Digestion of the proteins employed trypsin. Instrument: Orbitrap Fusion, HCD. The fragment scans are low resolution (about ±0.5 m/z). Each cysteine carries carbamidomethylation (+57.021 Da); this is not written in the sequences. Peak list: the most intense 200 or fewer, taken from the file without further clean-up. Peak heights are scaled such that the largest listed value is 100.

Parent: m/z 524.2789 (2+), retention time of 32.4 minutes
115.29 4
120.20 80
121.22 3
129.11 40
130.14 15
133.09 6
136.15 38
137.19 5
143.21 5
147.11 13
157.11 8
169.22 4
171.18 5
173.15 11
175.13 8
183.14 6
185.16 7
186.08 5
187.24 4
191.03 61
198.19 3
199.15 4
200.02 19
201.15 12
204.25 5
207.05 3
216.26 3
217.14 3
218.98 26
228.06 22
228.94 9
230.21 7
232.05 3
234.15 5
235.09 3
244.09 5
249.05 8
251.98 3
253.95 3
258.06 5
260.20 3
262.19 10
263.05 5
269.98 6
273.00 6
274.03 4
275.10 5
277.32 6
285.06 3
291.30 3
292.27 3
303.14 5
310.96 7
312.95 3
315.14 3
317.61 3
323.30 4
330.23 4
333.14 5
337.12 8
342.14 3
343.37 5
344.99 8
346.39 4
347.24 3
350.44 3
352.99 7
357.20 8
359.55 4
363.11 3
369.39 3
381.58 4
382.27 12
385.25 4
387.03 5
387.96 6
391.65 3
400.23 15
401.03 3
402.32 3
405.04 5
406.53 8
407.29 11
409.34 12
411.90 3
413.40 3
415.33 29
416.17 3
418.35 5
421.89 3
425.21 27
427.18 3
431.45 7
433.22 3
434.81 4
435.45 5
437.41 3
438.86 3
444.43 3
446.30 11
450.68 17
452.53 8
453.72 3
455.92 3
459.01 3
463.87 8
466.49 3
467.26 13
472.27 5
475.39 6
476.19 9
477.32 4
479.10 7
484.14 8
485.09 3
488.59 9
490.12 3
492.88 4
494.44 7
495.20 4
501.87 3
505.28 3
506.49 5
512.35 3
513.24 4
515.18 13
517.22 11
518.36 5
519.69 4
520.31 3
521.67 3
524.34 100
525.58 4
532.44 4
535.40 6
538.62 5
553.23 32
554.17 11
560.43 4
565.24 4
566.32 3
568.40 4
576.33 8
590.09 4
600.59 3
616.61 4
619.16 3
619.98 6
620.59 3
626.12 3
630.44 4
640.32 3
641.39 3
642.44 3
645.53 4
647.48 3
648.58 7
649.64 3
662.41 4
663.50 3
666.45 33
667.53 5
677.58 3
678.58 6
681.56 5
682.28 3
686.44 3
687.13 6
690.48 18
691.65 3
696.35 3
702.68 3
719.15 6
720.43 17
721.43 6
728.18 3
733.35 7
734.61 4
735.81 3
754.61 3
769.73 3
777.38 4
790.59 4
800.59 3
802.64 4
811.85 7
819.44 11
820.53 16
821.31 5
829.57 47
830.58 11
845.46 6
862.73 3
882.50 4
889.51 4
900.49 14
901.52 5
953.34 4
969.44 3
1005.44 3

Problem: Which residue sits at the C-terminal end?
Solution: K (lysine).

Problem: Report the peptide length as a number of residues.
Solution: The peptide is 8 residues long.

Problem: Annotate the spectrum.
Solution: 147.11 [y1 +K], 262.19 [y2 +D], 425.21 [y3 +Y], 553.23 [y4 +K], 277.32 [y4^2+], 666.45 [y5 +I], 829.57 [y6 +Y], 415.33 [y6^2+], 900.49 [y7 +A], 218.98 [b2 +FA], 382.27 [b3 +Y], 129.11 [y1-H2O], 407.29 [y3-H2O], 191.03 [a2], 515.18 [parent-H2O^2+], 136.15 [imm(Y)], 554.17 [y4 iso1], 667.53 [y5 iso1], 830.58 [y6 iso1]

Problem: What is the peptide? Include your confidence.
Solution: {"FAYIKYDK": "99%"}

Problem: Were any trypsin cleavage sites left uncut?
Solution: Yes, 1: after K5.